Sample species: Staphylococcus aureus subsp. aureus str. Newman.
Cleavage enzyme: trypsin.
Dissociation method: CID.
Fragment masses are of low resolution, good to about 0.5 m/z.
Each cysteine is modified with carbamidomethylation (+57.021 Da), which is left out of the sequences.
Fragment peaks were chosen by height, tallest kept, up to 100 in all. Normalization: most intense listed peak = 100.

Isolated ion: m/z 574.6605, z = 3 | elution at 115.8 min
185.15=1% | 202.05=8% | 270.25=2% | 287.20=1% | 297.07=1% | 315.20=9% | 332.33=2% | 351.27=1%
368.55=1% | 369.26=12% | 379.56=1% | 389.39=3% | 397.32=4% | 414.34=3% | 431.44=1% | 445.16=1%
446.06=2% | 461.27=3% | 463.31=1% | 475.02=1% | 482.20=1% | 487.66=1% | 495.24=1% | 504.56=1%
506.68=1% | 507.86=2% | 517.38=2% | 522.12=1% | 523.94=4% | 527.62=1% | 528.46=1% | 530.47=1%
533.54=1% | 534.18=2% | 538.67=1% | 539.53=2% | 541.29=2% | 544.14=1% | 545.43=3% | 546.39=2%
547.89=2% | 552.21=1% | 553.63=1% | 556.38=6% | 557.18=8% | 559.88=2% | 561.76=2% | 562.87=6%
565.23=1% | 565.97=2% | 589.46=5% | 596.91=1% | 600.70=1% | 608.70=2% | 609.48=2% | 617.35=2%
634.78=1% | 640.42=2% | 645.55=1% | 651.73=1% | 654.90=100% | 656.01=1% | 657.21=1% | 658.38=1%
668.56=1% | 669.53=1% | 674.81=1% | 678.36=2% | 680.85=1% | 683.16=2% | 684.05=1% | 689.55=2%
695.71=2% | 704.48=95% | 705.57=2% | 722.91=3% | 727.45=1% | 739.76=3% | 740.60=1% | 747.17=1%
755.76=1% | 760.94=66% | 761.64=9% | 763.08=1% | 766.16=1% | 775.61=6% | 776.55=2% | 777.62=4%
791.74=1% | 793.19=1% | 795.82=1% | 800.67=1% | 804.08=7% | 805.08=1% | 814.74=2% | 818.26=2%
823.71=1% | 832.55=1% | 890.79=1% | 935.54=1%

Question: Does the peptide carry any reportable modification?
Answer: Yes, as follows: a heavy SILAC label on K14 and a heavy SILAC label on K15.

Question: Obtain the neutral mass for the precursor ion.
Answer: 1720.960 Da; that is (m/z − 1.00728) times 3.

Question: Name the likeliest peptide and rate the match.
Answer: SNLVMMGVLPLEFK[Label:13C(6)15N(2)]K[Label:13C(6)15N(2)] (almost certain)

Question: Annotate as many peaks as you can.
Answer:
- b2, 202.05
- b3, 315.20
- y6^2, 389.39
- b4-NH3, 397.32
- b4, 414.34
- y7^2, 446.06
- y9^2, 523.94
- b5, 545.43
- y10^2, 589.46
- y11^2, 654.90
- y12^2, 704.48
- y13^2, 760.94
- b14-H2O^2, 775.61
- y6, 777.62

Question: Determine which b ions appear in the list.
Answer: b2, b3, b4 and b5.